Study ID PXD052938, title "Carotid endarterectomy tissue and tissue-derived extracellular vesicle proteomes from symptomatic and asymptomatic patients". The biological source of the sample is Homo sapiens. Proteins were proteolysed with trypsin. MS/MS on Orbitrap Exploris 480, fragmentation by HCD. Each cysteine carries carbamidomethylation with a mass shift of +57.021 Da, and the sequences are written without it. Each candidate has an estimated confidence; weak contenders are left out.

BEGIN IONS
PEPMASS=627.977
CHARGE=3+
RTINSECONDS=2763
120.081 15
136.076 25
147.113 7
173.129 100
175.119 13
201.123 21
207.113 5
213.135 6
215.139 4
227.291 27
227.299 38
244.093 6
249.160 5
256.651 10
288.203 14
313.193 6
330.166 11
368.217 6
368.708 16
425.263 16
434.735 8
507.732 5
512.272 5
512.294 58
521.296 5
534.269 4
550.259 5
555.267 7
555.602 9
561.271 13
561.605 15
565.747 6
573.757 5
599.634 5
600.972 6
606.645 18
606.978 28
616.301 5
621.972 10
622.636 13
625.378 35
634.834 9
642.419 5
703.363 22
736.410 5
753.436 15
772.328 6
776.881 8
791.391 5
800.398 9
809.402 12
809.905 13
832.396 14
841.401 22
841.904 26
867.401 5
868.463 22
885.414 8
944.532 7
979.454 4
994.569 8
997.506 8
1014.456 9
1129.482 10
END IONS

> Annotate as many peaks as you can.
175.119 = y1, 288.203 = y2, 425.263 = y3, 213.135 = y3++, 512.294 = y4, 256.651 = y4++, 625.378 = y5, 313.193 = y5++, 753.436 = y6, 868.463 = y7, 434.735 = y7++, 997.506 = y8, 634.834 = y11++, 703.363 = y12++, 776.881 = y13++, 841.401 = y14++, 561.271 = y14+++, 201.123 = b2, 330.166 = b3, 772.328 = b7, 885.414 = b8, 1014.456 = b9, 507.732 = b9++, 1129.482 = b10, 736.410 = y6-NH3, 368.217 = y6-H2O++, 368.708 = y6-NH3++, 809.402 = y14-CH4SO++, 832.396 = y14-H2O++, 550.259 = b5-CH4SO, 867.401 = b8-H2O, 173.129 = a2, 606.645 = parent-CH4SO+++, 621.972 = parent-H2O+++, 215.139 = int(TL), 244.093 = int(DQ), 561.605 = y14+++ isotope, 606.978 = parent-CH4SO+++ isotope, 809.905 = y14-CH4SO++ isotope, 841.904 = y14++ isotope

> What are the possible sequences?
SIEM(+15.99)HGTLEDQLSHLR (99%)